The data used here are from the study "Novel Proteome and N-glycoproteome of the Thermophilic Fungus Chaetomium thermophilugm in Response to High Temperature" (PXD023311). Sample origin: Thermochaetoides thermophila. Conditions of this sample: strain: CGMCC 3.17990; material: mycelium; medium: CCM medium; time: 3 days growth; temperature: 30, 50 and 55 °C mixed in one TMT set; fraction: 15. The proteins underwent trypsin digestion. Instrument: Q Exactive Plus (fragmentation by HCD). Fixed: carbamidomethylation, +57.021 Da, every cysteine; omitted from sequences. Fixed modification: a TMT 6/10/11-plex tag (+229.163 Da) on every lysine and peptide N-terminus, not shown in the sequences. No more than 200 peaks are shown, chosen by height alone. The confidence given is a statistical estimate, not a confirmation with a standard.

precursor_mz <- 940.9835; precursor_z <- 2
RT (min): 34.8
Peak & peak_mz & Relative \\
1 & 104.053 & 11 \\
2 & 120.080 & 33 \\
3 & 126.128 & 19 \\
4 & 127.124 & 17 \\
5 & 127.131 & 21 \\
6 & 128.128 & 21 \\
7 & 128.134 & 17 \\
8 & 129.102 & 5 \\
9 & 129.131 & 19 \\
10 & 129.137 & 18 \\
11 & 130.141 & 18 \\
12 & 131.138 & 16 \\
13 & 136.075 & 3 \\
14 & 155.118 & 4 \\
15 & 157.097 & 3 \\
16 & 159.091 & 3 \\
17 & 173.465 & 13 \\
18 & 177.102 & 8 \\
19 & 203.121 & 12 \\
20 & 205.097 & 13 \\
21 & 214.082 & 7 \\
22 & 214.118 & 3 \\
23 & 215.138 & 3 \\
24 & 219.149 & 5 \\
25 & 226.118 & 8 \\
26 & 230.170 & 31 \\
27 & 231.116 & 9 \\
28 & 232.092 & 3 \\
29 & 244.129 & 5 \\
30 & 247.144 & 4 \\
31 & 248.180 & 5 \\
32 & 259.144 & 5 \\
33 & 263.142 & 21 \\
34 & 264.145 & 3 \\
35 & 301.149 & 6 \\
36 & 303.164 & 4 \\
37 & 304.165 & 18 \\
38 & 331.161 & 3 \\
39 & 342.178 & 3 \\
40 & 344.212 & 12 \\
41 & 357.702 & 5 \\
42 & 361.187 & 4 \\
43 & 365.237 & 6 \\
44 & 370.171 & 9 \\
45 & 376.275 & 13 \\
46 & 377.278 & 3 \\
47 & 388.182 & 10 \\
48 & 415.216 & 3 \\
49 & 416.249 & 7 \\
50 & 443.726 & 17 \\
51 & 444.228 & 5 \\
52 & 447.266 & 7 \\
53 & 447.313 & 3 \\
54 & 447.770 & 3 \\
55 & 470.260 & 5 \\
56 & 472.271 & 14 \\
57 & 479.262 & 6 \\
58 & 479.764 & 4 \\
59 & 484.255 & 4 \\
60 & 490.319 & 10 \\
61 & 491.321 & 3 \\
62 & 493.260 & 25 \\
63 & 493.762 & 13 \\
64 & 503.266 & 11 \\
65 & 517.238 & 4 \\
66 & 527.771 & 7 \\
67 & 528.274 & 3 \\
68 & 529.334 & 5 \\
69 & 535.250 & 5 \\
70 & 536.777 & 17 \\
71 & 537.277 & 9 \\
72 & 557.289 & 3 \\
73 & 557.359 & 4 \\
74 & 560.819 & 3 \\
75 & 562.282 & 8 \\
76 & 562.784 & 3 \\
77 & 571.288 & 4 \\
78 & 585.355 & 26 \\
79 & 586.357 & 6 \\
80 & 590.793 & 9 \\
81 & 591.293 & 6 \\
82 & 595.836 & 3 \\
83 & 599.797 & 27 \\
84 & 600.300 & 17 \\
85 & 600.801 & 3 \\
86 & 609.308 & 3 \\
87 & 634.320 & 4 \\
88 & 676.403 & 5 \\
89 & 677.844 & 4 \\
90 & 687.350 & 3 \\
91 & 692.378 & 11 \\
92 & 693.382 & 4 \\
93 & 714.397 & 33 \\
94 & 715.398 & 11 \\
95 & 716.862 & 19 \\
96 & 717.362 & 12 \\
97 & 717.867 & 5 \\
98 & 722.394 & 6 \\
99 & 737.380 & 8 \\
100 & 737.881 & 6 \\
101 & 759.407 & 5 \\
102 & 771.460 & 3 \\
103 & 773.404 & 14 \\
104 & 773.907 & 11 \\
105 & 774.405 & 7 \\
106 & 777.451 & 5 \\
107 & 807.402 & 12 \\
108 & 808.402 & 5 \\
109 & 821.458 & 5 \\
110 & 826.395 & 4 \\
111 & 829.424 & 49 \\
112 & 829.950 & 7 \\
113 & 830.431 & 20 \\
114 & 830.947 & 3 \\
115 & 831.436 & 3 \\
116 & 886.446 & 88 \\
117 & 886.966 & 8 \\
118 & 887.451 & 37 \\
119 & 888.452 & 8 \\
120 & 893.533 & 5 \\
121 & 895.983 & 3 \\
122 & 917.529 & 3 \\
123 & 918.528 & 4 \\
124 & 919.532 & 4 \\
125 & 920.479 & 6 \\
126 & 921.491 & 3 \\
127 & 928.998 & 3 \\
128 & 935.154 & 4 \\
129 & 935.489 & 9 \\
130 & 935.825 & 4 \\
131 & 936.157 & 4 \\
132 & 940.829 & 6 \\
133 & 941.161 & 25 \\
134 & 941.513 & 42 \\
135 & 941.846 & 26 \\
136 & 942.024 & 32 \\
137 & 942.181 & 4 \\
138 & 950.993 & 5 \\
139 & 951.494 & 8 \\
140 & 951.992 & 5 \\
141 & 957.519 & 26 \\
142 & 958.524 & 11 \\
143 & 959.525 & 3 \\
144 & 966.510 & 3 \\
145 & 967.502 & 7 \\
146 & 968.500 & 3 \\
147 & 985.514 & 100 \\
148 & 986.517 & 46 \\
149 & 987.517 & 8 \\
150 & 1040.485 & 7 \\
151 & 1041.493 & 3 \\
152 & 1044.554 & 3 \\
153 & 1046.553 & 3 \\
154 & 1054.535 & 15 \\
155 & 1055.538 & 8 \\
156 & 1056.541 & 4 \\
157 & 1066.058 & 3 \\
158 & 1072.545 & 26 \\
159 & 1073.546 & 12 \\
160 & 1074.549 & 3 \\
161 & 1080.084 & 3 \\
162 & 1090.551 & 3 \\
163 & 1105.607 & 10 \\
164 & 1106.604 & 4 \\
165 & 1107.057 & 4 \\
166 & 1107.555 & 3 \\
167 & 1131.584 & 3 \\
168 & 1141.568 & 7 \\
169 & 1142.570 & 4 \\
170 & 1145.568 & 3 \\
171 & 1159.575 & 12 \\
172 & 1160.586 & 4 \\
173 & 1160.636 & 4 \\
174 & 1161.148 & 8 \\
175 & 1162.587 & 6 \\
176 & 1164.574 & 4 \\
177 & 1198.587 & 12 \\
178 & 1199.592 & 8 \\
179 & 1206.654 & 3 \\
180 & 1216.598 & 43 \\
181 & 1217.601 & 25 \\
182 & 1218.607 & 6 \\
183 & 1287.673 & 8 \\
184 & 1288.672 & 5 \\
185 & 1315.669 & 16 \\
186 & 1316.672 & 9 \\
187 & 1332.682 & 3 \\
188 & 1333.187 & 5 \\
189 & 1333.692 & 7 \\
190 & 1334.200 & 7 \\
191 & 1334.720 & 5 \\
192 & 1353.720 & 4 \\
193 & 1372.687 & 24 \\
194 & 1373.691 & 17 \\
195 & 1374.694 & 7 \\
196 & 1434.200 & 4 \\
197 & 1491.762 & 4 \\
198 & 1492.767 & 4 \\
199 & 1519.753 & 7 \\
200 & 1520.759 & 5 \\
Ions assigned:
m/z 263.142: y2
m/z 722.394: y7
m/z 344.212: b1
m/z 472.271: b2
m/z 585.355: b3
m/z 714.397: b4
m/z 829.424: b5
m/z 886.446: b6
m/z 985.514: b7
m/z 1072.545: b8
m/z 1159.575: b9
m/z 1216.598: b10
m/z 1315.669: b11
m/z 1372.687: b12
m/z 1519.753: b13
m/z 967.502: b7-H2O
m/z 1054.535: b8-H2O
m/z 1141.568: b9-H2O
m/z 1198.587: b10-H2O
m/z 557.359: a3
m/z 957.519: a7
m/z 1044.554: a8
m/z 1131.584: a9
m/z 1287.673: a11
m/z 1491.762: a13
m/z 129.102: GV-CO internal
m/z 157.097: GV internal
m/z 177.102: GF-CO internal
m/z 203.121: VM-CO internal
m/z 205.097: GF internal
m/z 214.082: SSG-H2O internal
m/z 214.118: GVG internal
m/z 219.149: FV-CO internal
m/z 226.118: GVS-H2O internal
m/z 231.116: VM internal
m/z 232.092: SSG internal
m/z 244.129: GVS internal
m/z 247.144: FV internal
m/z 301.149: SGVG internal
m/z 304.165: VGF internal
m/z 331.161: GVSS internal
m/z 361.187: GVGF internal
m/z 104.053: immonium M
m/z 120.080: immonium F
m/z 230.170: intact tag
m/z 126.128: reporter ion
m/z 127.124: reporter ion
m/z 127.131: reporter ion
m/z 128.128: reporter ion
m/z 128.134: reporter ion
m/z 129.131: reporter ion
m/z 129.137: reporter ion
m/z 130.141: reporter ion
m/z 131.138: reporter ion
m/z 264.145: y2 13C
m/z 586.357: b3 13C
m/z 715.398: b4 13C
m/z 830.431: b5 13C
m/z 831.436: b5 13C2
m/z 887.451: b6 13C
m/z 888.452: b6 13C2
m/z 958.524: a7 13C
m/z 959.525: a7 13C2
m/z 968.500: b7-H2O 13C
m/z 986.517: b7 13C
m/z 987.517: b7 13C2
m/z 1055.538: b8-H2O 13C
m/z 1056.541: b8-H2O 13C2
m/z 1073.546: b8 13C
m/z 1074.549: b8 13C2
m/z 1142.570: b9-H2O 13C
m/z 1160.586: b9 13C
m/z 1199.592: b10-H2O 13C
m/z 1217.601: b10 13C
m/z 1218.607: b10 13C2
m/z 1288.672: a11 13C
m/z 1316.672: b11 13C
m/z 1373.691: b12 13C
m/z 1374.694: b12 13C2
m/z 1492.767: a13 13C
m/z 1520.759: b13 13C
ID: NQLEDGVSSGVGFVML
Conf.: 0.99
Mods: only the fixed ones
Chemical formula: C79[13C]4H134N19[15N]O27S
Monoisotopic mass: 1879.9553 Da
Explained intensity: 59%
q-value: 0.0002